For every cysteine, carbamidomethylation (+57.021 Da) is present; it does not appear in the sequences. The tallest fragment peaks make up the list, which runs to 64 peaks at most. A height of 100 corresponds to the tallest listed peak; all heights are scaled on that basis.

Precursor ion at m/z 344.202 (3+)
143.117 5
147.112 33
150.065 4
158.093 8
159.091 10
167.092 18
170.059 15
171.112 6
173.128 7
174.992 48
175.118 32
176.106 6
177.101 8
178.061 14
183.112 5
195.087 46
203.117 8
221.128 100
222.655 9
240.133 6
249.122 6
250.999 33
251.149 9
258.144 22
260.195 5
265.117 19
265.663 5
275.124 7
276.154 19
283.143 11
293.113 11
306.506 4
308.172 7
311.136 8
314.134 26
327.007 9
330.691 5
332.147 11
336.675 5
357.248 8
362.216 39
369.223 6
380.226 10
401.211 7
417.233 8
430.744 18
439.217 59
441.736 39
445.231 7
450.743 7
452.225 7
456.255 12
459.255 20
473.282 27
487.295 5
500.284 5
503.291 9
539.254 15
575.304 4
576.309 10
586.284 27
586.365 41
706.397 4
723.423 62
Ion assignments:
| m/z | ion |
|---|---|
| 143.12 | a2 |
| 158.09 | y1-17 |
| 171.11 | b2 |
| 175.12 | y1 |
| 306.51 | y8(3+) |
| 308.17 | b3 |
| 332.15 | internal-GHH |
| 362.22 | y6(2+) |
| 417.23 | a4 |
| 430.74 | y7(2+) |
| 445.23 | b4 |
| 450.74 | y8-17(2+) |
| 456.26 | y4-17 |
| 459.26 | y8(2+) |
| 473.28 | y4 |
| 586.37 | y5 |
| 706.40 | y6-17 |
| 723.42 | y6 |
Leading candidate: LGHHLQGLR
Reliability: 99%
Modifications: none; Calculated mass: 1029.5832 Da; Backbone bonds with an ion: 6 of 8; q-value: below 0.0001; Protein match: Vacuolar protein sorting-associated protein 51 homolog (VPS51, Q9UID3); Protein positions: 407-415; Order taken from the database: Q6-L8

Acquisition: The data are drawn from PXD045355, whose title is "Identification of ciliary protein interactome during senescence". The sample is from Homo sapiens. Recorded for this sample: strain: RPTEC/TERT1; material: renal proximal tubular epithelial cells; genotype: APEX2 only; extract: streptavidin enrichment of biotinylated proteins. Cleaved with trypsin. The mass spectrometer used for acquisition was Q Exactive.